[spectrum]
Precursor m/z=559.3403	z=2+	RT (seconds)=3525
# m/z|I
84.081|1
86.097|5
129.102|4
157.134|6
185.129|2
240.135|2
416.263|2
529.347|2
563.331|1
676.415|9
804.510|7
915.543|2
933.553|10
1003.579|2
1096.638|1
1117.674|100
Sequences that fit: {"AIEKFIRQL": "high"}
Backbone bonds with an ion: 5 of 8
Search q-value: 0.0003
Protein match: Bombesin receptor-activated protein C6orf89 (C6orf89, Q6UWU4)
Species: Homo sapiens
Order taken from the database: A1-I2, R7-L9
Ion assignments:
| m/z | ion |
|---|---|
| 416.263 | y3+ |
| 529.347 | y4+ |
| 676.415 | y5+ |
| 804.510 | y6+ |
| 933.553 | y7+ |
| 185.129 | b2+ |
| 915.543 | y7-H2O+ |
| 157.134 | a2+ |
| 1117.674 | parent+ |
| 84.081 | imm K-NH3 |
| 86.097 | imm L/I |

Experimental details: Sample origin: Homo sapiens. Recorded for this sample: run type: fraction series; strain: SK-N-MC expressing HLA-A*02:01; material: cells; health: Ewing sarcoma; treatment: untreated; extract: HLA class I peptides (bb7.2 immunoprecipitation); fraction: 3. Keep in mind that nobody digested this sample with a protease before measuring it. Acquisition instrument: Orbitrap Fusion.